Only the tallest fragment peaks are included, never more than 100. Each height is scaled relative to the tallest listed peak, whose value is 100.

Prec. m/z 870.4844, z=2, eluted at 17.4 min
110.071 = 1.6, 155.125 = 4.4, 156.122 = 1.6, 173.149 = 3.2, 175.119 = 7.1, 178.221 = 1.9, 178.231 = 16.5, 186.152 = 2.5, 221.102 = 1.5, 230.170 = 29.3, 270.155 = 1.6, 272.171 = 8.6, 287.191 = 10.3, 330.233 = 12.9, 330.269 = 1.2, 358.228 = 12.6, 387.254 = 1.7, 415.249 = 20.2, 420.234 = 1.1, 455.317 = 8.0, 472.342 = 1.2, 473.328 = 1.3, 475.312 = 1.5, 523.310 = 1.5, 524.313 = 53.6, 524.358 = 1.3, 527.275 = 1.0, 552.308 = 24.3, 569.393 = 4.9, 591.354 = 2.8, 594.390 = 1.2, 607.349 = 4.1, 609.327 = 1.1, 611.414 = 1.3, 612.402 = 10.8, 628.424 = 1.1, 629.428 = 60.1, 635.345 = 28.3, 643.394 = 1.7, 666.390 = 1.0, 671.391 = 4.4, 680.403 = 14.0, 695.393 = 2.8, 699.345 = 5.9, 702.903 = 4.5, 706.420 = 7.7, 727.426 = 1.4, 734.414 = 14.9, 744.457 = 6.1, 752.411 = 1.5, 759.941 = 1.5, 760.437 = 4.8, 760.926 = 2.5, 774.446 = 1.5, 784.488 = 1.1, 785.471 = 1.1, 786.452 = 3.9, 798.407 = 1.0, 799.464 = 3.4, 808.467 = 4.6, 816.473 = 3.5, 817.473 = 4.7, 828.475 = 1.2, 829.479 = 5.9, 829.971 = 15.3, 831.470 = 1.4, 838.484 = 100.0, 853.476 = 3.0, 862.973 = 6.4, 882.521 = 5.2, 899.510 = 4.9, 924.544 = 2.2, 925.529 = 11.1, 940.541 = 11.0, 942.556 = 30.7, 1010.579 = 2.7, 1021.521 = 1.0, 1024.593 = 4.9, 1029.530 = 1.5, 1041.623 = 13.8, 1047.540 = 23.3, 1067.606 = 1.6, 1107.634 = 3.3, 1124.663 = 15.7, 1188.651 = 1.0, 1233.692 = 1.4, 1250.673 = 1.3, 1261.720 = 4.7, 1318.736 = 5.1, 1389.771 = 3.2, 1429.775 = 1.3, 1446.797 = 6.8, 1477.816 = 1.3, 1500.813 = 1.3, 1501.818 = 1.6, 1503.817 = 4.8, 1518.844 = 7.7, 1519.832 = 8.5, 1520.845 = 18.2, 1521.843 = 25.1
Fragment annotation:
838.484  prec-CH4SO(2+)
629.428  y3
524.313  a4
942.556  y6
230.170  cleaved tag
635.345  b5-CH4SO
552.308  b4
1047.540  b9-CH4SO
415.249  b3
1124.663  y8-CH4SO
734.414  b6-CH4SO
1041.623  y7
330.233  a2
358.228  b2
925.529  y6-NH3
612.402  y3-NH3
287.191  b1
272.171  y2
175.119  y1
744.457  y4
699.345  b5
1318.736  y10-CH4SO
1024.593  y7-NH3
1261.720  y9-CH4SO
671.391  int(PTDK[+229.1629])
1389.771  y11-CH4SO
924.544  y6-H2O
387.254  a3
110.071  Imm-H
831.470  b7-CH4SO
727.426  y4-NH3
611.414  y3-H2O
828.475  y5-NH3
798.407  b6
1188.651  y8
Proposed sequence: [+229.1629]-GAGHM[+15.9949]VPTDK[+229.1629]PR
Match confidence: 0.99
Close rivals: n/a
Modifications: a TMT 6/10/11-plex tag on the N-terminus, oxidation on M5 and a TMT 6/10/11-plex tag on K10; Formula: C69[13C]8H128N20[15N]2O21S

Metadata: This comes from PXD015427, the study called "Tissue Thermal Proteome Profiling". Source organism: Rattus norvegicus. Cleaved with trypsin. Fragmentation by HCD; spectra measured on Q Exactive.